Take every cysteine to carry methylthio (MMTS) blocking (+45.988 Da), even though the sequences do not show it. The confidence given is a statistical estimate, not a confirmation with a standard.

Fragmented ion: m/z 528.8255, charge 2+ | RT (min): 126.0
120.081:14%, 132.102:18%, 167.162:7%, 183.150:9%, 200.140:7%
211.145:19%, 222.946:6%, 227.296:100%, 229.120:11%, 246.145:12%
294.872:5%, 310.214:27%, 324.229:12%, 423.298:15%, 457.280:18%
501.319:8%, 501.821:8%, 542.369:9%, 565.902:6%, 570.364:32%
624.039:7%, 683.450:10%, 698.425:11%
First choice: IPLVFLQNI
Est. probability: 99%
Monoisotopic mass: 1055.6379 Da
Mass error: -1.4 ppm
Intensity explained: 58%
Precursor neutral mass: 1055.636 Da
Specificity: one end was not made by the enzyme
What each peak is: y1 (132.102), y2 (246.145), b2 (211.145), b3 (324.229), b4 (423.298), b5 (570.364), b6 (683.450), y2-NH3 (229.120), a2 (183.150), a5 (542.369), internal-PLV (310.214), internal-PLVF (457.280), internal-PLVFLQ (698.425), immonium F (120.081)

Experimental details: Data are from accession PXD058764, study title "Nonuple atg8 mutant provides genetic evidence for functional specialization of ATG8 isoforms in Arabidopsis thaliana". Source species: Arabidopsis thaliana. Sample conditions: strain: Col-0; material: seedlings, 7-day-old; extract: streptavidin pull-down of biotinylated proteins, on-bead trypsin digest. Digested with trypsin. The measurements used Orbitrap Exploris 480 as the mass spectrometer and HCD for fragmentation.